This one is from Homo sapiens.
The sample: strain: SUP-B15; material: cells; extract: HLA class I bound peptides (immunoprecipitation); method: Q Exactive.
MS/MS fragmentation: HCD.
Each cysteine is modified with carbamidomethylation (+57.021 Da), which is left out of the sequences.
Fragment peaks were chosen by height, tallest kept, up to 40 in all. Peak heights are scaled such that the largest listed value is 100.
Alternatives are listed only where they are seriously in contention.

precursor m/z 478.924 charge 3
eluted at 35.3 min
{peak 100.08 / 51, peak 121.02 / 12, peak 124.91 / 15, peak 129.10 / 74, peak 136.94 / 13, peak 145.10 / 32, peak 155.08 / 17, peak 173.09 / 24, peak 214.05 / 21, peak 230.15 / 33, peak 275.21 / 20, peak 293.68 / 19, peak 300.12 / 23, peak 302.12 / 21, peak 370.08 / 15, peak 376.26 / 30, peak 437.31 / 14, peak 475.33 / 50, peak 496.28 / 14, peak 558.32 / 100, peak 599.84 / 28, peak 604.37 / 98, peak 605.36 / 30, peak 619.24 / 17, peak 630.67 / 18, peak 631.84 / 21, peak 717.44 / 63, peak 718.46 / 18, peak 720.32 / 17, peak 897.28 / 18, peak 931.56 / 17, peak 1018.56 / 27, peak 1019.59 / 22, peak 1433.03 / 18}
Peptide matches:
1. ATM[+15.9949]PSDVLEVTKK [high]
Modified residues: oxidation on M3 | Elemental formula: C61H107N15O22S | Intensity explained: 71% | Bonds covered: 10 of 12 | Source protein: Eukaryotic initiation factor 4A-I (EIF4A1, P60842) | Protein positions: 214-226 | Organism: Homo sapiens | Order not shown by the fragments: A1-T2
Peaks accounted for:
y1-H2O: 129.10
a2: 145.10
b2-H2O: 155.08
b2: 173.09
int. TK: 230.15
y2: 275.21
y5-H2O++: 293.68
int. PSD: 300.12
b3-H2O: 302.12
y3: 376.26
y4: 475.33
y10++: 558.32
y11-CH4SO++: 599.84
y5: 604.37
b6: 619.24
y11++: 631.84
y6: 717.44
y8: 931.56
y9: 1018.56